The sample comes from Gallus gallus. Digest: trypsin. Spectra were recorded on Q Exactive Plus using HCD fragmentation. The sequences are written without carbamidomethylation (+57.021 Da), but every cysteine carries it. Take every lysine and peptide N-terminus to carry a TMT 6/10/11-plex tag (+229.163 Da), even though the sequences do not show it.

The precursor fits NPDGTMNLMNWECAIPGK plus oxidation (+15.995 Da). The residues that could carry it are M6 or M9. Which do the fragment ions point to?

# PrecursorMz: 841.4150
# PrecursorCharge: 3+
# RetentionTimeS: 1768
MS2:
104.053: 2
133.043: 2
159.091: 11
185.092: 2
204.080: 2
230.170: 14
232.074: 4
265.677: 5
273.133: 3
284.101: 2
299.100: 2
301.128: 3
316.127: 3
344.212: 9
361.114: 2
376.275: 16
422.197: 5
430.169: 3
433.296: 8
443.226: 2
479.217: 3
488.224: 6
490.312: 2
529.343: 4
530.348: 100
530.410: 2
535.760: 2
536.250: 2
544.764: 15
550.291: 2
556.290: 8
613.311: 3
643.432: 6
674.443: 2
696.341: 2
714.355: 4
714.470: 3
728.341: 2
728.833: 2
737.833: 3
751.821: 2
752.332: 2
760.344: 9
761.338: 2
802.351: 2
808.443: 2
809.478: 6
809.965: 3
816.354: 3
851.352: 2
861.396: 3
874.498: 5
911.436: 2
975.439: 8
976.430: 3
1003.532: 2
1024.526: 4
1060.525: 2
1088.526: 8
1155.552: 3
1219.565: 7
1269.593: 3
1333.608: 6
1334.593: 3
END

The evidence from b6 at 861.396, b7 at 975.439 and b8 at 1088.526 fits M6 and not M9. It is on M6, making the peptide NPDGTM[+15.9949]NLMNWECAIPGK.

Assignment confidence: 99%
Fragment annotation: 376.275 -> y1 | 433.296 -> y2 | 530.348 -> y3 | 265.677 -> y3++ | 643.432 -> y4 | 714.470 -> y5 | 874.498 -> y6 | 1003.532 -> y7 | 344.212 -> b1 | 556.290 -> b3 | 613.311 -> b4 | 714.355 -> b5 | 861.396 -> b6 | 975.439 -> b7 | 1088.526 -> b8 | 1219.565 -> b9 | 1333.608 -> b10 | 696.341 -> b5-H2O | 911.436 -> b7-CH4SO | 1024.526 -> b8-CH4SO | 1060.525 -> a8 | 204.080 -> internal CA-CO | 232.074 -> internal CA | 273.133 -> internal NW-CO | 301.128 -> internal NW | 316.127 -> internal WE | 361.114 -> internal ECA | 430.169 -> internal NWE | 104.053 -> imm(M) | 133.043 -> imm(C(cam)) | 159.091 -> imm(W) | 230.170 -> whole tag